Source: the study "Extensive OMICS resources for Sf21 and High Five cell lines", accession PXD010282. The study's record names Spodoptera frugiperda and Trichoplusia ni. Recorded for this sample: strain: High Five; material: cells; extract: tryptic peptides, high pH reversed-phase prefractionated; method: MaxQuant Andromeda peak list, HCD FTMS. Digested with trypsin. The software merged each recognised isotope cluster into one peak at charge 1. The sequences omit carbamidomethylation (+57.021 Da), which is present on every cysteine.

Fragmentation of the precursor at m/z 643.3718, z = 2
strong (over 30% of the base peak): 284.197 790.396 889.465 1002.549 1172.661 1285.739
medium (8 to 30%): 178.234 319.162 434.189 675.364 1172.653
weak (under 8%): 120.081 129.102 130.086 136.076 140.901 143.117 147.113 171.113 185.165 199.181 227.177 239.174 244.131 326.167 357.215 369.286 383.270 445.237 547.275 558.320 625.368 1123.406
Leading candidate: LGIIVDKIDGDK, very strong
Theoretical neutral mass: 1284.7289 Da
Share of listed intensity explained: 85%
Cleavages seen: 10 of 11
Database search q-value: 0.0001
Residues the ladder does not order: G10-D11
Annotation: [(889.465, "y8"), (1285.739, "precursor"), (1002.549, "y9"), (790.396, "y7"), (284.197, "b3"), (675.364, "y6"), (434.189, "y4"), (319.162, "y3"), (1172.653, "y11"), (547.275, "y5"), (171.113, "b2"), (129.102, "y1-H2O"), (147.113, "y1"), (445.237, "y8 2+"), (558.320, "y10 2+"), (130.086, "y1-NH3"), (357.215, "internal DKI"), (227.177, "internal II"), (199.181, "internal II-CO"), (244.131, "y2-H2O"), (143.117, "a2")]